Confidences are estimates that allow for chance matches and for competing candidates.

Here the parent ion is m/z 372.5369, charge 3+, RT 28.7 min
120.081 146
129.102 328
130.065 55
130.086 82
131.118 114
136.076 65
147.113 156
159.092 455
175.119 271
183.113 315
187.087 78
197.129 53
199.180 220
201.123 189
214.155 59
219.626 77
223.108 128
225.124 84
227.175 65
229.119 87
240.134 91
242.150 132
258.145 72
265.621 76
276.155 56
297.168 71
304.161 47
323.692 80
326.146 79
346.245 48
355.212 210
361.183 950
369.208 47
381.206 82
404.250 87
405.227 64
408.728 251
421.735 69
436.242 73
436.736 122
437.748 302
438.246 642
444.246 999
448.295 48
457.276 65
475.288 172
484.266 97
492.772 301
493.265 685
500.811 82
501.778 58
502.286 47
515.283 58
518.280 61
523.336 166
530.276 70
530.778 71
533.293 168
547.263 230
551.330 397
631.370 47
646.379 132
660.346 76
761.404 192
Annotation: y1 175.119, y2 304.161, y3 361.183, y4 547.263, y5 660.346, y6^2 408.728, y7^2 444.246, b2 229.119, y4-NH3^2 265.621, b4-H2O 438.246, b4-H2O^2 219.626, b5-H2O 551.330, b6-H2O^2 369.208, a2 201.123, imm W 159.092
Matches: {"EVARLWGER": "99%"}
Precursor mass error: +0.5 ppm | Intensity explained: 44% | Cleavages seen: 7 of 8 | Order not fixed by the main ion series: E1-V2
Probably mixed in: LQLDIEKEK [z=3] - y1 147.113, b2 242.150, y2 276.155, y3 404.250, y4 533.293, y5 646.379, y6 761.404

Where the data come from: Experimental condition: run type: standard. Ion dissociation was performed by HCD. The peptides are synthetic standards.